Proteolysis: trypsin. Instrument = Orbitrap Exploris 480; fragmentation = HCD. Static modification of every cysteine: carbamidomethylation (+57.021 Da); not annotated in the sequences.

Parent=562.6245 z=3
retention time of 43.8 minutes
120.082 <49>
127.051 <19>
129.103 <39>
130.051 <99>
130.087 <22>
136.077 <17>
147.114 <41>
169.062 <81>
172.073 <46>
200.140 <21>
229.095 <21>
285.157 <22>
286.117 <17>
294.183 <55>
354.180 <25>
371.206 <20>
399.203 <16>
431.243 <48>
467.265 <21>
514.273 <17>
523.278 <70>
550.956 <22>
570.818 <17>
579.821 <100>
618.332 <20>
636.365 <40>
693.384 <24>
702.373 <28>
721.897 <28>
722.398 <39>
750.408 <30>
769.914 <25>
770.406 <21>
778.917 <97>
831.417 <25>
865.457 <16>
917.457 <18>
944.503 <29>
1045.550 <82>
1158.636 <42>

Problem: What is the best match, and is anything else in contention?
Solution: [Acetyl]-SGGGNLLTLERDHFK [99%]

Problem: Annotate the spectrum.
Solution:
120.082 imm(F)
129.103 y1-H2O
130.051 b1
130.087 y1-NH3
147.114 y1
169.062 b2-H2O
172.073 int. GN
229.095 int. GGN
285.157 int. GNL
286.117 int. GGGN
294.183 y2
431.243 y3
514.273 y8-H2O++
523.278 y8++
570.818 y9-H2O++
579.821 y9++
636.365 y10++
693.384 y11++
702.373 y5
721.897 y12++
722.398 y12++ isotope
750.408 y13++
769.914 y14-H2O++
770.406 y14-NH3++
778.917 y14++
831.417 y6
944.503 y7
1045.550 y8
1158.636 y9

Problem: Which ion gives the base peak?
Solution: The signal at m/z 579.821 corresponds to y9++, namely the last 9 residues (LTLERDHFK), charge 2+.

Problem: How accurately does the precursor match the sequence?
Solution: The calculated value is m/z 562.6250, and the resulting error is -1.0 ppm.

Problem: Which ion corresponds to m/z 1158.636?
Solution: Peak at m/z 1158.636, assigned y9: the last 9 residues (LTLERDHFK), charge 1+.

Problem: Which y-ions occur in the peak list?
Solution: y1, y2, y3, y5, y6, y7, y8, y9, y10, y11, y12, y13 and y14.